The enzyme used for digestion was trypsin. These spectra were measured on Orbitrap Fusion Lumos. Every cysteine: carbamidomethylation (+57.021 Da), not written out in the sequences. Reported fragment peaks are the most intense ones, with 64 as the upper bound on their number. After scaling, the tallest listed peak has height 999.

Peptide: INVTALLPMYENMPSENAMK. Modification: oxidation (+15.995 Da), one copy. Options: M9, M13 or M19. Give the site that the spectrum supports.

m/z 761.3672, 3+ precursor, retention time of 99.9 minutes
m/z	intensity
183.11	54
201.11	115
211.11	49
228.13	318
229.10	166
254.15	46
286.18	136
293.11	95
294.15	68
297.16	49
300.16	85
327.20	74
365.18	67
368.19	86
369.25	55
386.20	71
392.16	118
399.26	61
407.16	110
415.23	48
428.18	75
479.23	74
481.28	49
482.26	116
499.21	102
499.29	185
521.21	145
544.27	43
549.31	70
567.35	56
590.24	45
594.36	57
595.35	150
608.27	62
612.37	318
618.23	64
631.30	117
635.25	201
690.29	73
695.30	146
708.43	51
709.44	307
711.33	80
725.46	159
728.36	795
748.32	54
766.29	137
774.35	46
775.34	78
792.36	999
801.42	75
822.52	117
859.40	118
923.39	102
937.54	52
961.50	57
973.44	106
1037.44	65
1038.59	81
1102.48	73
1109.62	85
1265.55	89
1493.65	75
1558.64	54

Assigned site M19: INVTALLPMYENMPSENAM[Oxidation]K. Compatible with y4 at 479.23, y6 at 695.30 and y7 at 792.36: M19. Not compatible: M13. Agreement with y6 at 695.30, y7 at 792.36 and y8 at 923.39 is found for M19 but not for M9.

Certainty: secure, 99%
Explained peaks: y2 (294.15), y3 (365.18), y4 (479.23), y5 (608.27), y6 (695.30), y7 (792.36), y8 (923.39), y9 (1037.44), b2 (228.13), b3 (327.20), b5 (499.29), b6 (612.37), b7 (725.46), y4-CH4SO (415.23), y5-CH4SO (544.27), y6-CH4SO (631.30), y7-CH4SO (728.36), y7-H2O (774.35), y8-CH4SO (859.40), y9-CH4SO (973.44), y10-CH4SO (1102.48), y11-CH4SO (1265.55), y13-CH4SO (1493.65), b2-NH3 (211.11), b5-H2O (481.28), b5-NH3 (482.26), b6-H2O (594.36), b6-NH3 (595.35), b7-NH3 (708.43), PM-CO internal (201.11), PM internal (229.10), TAL internal (286.18), YE internal (293.11), NVTA internal (386.20), PMY internal (392.16), TALL internal (399.26), YEN internal (407.16), PSEN internal (428.18), PSENA internal (499.21), PMYE internal (521.21), PMYEN internal (635.25), PMYENM internal (766.29)
Probable second peptide in the scan: ALDLATDLPPLGGIR, charge 2, m/z 761.44; its peaks: b3 (300.16), y7 (709.44), y8 (822.52), y10 (1038.59)